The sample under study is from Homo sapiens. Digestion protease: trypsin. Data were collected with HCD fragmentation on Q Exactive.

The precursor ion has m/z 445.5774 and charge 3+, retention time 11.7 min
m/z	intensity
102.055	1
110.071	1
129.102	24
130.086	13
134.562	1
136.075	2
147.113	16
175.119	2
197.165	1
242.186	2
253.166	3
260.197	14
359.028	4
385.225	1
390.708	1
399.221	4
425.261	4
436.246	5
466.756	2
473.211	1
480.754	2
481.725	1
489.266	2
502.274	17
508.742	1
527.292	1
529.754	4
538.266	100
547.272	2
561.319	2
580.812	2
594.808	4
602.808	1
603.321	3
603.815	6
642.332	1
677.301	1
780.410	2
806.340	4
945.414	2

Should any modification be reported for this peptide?
No, none.

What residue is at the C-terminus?
K, that is, lysine.

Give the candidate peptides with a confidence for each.
IREQNRYDLK
Match confidence: 99%

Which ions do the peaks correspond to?
102.055 -> immonium E, 129.102 -> y1-H2O, 130.086 -> y1-NH3, 136.075 -> immonium Y, 147.113 -> y1, 242.186 -> y2-H2O, 253.166 -> b2-NH3, 260.197 -> y2, 390.708 -> b6-NH3++, 399.221 -> b6++, 480.754 -> b7++, 527.292 -> b4, 529.754 -> b8-NH3++, 538.266 -> b8++, 594.808 -> b9++, 602.808 -> y9-NH3++, 780.410 -> b6-NH3

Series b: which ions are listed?
b4, b6, b7, b8 and b9.

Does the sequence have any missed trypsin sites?
The sequence shows 2: after R2 and R6.

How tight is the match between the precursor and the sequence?
The calculated m/z comes out at 445.5774, for an error of +0.1 ppm.

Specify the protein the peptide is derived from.
Gamma-adducin (ADD3, Q9UEY8), residues 508 to 517.